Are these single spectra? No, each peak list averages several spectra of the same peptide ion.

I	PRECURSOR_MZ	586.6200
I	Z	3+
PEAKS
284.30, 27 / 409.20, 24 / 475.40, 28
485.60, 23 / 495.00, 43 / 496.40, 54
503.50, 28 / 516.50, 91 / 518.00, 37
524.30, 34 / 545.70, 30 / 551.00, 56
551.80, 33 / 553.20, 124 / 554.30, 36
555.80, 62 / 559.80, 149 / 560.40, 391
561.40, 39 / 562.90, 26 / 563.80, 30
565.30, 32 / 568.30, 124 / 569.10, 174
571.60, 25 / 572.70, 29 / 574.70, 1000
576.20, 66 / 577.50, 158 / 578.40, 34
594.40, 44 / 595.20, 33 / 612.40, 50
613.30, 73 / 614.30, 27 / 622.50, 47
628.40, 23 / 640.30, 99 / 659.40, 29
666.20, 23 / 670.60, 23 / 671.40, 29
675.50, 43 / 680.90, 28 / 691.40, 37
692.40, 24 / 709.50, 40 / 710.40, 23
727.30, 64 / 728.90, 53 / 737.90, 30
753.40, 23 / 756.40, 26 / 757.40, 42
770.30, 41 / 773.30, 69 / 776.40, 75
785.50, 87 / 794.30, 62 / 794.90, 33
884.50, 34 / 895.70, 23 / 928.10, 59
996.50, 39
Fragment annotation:
284.30,b3+
409.20,y3+
516.50,b10++
553.20,y5+
554.30,y5+ 13C
559.80,b11++
640.30,y6+
671.40,b7+
727.30,y7+
770.30,b8+
785.50,y15-H2O++
884.50,b9+
First choice: AVLNSEGVNFSSGSSFR (confidence 99%)
Molecular formula: C75H116N22O27 | Calculated monoisotopic mass: 1756.8380 Da | Explained intensity: 18% | Bonds covered: 8 of 16 | Protein: Protein kinase wis1 (wis1, P33886) | Taxon: Schizosaccharomyces pombe | Order taken from the database: A1-L3, N4-G7, G13-S14, S15-R17

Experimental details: The biological material was derived from Schizosaccharomyces pombe. Fragmentation method: CID. MS2 resolution: low (0.5 m/z tolerance).